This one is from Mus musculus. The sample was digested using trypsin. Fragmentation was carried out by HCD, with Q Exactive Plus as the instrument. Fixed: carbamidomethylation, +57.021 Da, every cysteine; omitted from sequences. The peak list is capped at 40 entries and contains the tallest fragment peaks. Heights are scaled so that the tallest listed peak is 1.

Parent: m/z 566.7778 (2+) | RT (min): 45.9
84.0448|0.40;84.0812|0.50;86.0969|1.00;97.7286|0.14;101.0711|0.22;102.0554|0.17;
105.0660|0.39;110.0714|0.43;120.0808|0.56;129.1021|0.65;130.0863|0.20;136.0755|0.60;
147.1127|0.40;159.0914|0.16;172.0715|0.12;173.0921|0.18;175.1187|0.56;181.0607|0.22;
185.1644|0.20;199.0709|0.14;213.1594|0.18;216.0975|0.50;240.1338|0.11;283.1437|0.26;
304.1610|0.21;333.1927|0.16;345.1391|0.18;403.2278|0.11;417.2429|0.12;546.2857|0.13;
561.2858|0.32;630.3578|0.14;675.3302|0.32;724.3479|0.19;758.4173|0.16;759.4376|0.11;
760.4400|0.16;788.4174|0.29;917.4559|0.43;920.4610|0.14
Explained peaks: 175.12 [y1 +R] | 304.16 [y2 +E] | 417.24 [y3 +L] | 546.29 [y4 +E] | 675.33 [y5 +E] | 788.42 [y6 +I] | 917.46 [y7 +E] | 216.10 [b2 +SQ] | 345.14 [b3 +E] | 199.07 [b2-NH3] | 84.04 [immonium E-H2O] | 86.10 [immonium L/I] | 101.07 [immonium Q] | 102.06 [immonium E]
Potential peptides: {"SQEIEELER": 0.99}
Theoretical neutral mass: 1131.5408 Da; Matched intensity: 41%; Backbone bonds with an ion: 7 of 8; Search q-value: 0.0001; Organism: Mus musculus